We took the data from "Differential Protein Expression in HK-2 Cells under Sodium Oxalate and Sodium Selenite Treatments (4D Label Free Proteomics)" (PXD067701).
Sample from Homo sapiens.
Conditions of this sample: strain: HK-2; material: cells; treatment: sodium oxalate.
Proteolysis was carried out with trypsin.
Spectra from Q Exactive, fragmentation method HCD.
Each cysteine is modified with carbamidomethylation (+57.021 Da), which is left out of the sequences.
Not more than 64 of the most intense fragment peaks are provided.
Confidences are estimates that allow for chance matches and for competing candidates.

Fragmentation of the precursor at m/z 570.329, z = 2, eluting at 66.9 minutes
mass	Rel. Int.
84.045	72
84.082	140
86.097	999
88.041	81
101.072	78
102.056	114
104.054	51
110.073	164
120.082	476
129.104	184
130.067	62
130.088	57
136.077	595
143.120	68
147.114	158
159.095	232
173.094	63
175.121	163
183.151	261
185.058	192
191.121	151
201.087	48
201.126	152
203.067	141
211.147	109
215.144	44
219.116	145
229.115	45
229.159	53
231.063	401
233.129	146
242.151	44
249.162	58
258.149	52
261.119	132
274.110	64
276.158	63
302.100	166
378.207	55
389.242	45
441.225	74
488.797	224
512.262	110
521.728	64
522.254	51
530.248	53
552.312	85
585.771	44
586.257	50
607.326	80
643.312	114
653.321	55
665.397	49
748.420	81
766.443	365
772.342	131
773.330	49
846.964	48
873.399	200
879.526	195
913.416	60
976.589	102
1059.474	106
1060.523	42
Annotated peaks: 147.114 [y(1) +K] | 276.158 [y(2) +E] | 389.242 [y(3) +L] | 552.312 [y(4) +Y] | 665.397 [y(5) +L] | 766.443 [y(6) +T] | 879.526 [y(7) +I] | 976.589 [y(8) +P] | 488.797 [y(8)^2] | 261.119 [b(2) +YP] | 129.104 [y(1)-H2O] | 130.088 [y(1)-NH3] | 258.149 [y(2)-H2O] | 748.420 [y(6)-H2O] | 233.129 [a(2)] | 378.207 [TLY internal] | 84.045 [imm. E-H2O] | 84.082 [imm. K-NH3] | 86.097 [imm. L/I] | 102.056 [imm. E] | 136.077 [imm. Y]
Putative IDs:
1. YPITLYLEK (confidence 0.99)
Mods: none
Chemical formula: C56H86N10O15
Monoisotopic mass: 1138.6274 Da
Intensity explained: 45%
Backbone bonds with an ion: 8 of 8
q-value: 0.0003
Neutral mass: 1138.643 Da
Peptide ends: one end was not made by the enzyme
Stretches of unproven order: none